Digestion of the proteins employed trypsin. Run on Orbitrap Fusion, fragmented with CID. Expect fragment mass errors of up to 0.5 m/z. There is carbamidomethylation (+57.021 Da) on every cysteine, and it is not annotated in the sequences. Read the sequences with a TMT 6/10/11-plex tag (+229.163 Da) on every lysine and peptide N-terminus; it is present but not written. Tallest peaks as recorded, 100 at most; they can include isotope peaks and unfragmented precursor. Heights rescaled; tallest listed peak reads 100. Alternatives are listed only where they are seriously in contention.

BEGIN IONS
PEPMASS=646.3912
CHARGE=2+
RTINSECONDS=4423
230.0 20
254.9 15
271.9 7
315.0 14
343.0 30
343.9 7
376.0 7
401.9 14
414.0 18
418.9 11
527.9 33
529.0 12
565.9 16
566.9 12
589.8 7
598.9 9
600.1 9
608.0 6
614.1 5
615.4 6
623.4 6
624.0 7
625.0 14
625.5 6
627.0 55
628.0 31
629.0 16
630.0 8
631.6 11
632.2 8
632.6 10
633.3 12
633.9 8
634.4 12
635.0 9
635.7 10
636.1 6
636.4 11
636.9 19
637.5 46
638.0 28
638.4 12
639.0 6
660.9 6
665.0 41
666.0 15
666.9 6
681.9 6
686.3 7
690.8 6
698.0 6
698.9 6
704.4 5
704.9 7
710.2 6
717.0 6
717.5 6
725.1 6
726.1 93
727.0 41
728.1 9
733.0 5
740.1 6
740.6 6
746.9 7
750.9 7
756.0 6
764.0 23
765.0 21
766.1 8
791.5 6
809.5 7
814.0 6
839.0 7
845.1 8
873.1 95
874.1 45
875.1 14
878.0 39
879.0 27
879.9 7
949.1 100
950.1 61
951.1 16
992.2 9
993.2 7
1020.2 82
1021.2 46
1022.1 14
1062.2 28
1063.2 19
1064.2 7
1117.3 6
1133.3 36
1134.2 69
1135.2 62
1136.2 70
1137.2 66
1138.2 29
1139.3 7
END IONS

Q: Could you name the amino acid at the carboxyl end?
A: The residue is arginine (R).

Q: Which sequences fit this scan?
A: LANVVFFPR [99%]

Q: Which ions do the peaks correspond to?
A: {"271.9": "y2+", "418.9": "y3+", "565.9": "y4+", "665.0": "y5+", "764.0": "y6+", "878.0": "y7+", "949.1": "y8+", "343.0": "b1+", "414.0": "b2+", "527.9": "b3+", "627.0": "b4+", "726.1": "b5+", "873.1": "b6+", "1020.2": "b7+", "1117.3": "b8+", "401.9": "y3-NH3+", "315.0": "a1+", "636.9": "prec-H2O++", "529.0": "b3+ isotope", "666.0": "y5+ isotope", "727.0": "b5+ isotope", "874.1": "b6+ isotope", "879.0": "y7+ isotope", "950.1": "y8+ isotope", "1021.2": "b7+ isotope"}

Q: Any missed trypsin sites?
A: No site was missed.

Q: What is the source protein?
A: Platelet-derived growth factor D (PDGFD, Q9GZP0), residues 287 to 295.